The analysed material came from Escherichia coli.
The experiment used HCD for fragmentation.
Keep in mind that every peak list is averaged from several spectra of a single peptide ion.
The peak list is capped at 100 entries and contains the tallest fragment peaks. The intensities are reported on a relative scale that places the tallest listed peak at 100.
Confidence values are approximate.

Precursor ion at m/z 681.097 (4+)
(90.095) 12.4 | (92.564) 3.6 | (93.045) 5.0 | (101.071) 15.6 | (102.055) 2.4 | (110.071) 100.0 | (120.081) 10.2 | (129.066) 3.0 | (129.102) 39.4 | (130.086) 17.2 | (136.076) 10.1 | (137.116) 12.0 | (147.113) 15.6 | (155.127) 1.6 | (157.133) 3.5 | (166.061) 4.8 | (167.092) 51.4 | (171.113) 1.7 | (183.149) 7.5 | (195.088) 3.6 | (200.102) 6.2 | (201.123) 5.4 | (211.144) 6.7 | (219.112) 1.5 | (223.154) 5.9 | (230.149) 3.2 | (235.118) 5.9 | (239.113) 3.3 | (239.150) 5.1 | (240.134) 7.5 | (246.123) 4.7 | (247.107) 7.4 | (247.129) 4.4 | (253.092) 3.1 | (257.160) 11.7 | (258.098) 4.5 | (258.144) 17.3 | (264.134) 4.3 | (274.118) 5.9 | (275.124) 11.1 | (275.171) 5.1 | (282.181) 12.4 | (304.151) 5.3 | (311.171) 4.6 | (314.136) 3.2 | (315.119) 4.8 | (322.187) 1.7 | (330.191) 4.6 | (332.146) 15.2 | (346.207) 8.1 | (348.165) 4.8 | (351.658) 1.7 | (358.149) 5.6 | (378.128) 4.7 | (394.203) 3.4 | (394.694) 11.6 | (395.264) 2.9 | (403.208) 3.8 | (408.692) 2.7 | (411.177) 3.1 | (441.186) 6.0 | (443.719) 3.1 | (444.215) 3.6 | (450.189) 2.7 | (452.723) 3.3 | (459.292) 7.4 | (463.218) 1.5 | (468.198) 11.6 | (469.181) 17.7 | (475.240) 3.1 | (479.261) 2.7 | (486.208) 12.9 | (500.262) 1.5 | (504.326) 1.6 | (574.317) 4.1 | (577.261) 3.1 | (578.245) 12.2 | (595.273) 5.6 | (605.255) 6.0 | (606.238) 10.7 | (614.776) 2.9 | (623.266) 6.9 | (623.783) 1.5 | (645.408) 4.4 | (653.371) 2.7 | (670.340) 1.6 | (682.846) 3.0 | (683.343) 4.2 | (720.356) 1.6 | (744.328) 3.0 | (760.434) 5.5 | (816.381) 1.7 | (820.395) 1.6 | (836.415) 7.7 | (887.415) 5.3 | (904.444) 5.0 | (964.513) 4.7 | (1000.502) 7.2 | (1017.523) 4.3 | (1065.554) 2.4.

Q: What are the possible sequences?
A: QYH[Carbamidomethyl]HPLAIHLDHHTKFDDIAQK (confidence 0.95)

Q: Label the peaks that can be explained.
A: a1 at 101.071, H immonium at 110.071, F immonium at 120.081, y1-H2O at 129.102, y1-NH3 at 130.086, Y immonium at 136.076, y1 at 147.113, internal PL-CO at 183.149, internal AQ at 200.102, internal PL at 211.144, y4²⁺ at 230.149, internal HP at 235.118, internal HT at 239.113, internal HH-CO at 247.129, internal DH at 253.092, y2-H2O at 257.160, y2-NH3 at 258.144, a2 at 264.134, b2-H2O at 274.118, internal HH at 275.124, y2 at 275.171, internal PLA at 282.181, internal H[Carbamidomethyl]H-CO at 304.151, internal AIH at 322.187, internal H[Carbamidomethyl]H at 332.146, y3 at 346.207, b5-H2O²⁺ at 351.658, internal YH[Carbamidomethyl] at 358.149, internal FDD at 378.128, internal PLAI at 395.264, b6-NH3²⁺ at 408.692, b7-H2O²⁺ at 443.719, b7-NH3²⁺ at 444.215, b7²⁺ at 452.723, y4 at 459.292, b3-H2O at 468.198, b3-NH3 at 469.181, internal IHLD at 479.261, b3 at 486.208, b8-H2O²⁺ at 500.262, y5 at 574.317, a4 at 595.273, b4-H2O at 605.255, b4-NH3 at 606.238, b4 at 623.266, internal PLAIHL at 645.408, y11²⁺ at 670.340, b11-H2O²⁺ at 682.846, b11-NH3²⁺ at 683.343, b13-NH3²⁺ at 820.395, y7 at 836.415, b7-NH3 at 887.415, b7 at 904.444, y8 at 964.513, b8-NH3 at 1000.502, b8 at 1017.523, y9 at 1065.554

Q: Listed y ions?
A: y1, y2, y3, y4, y5, y7, y8, y9 and y11.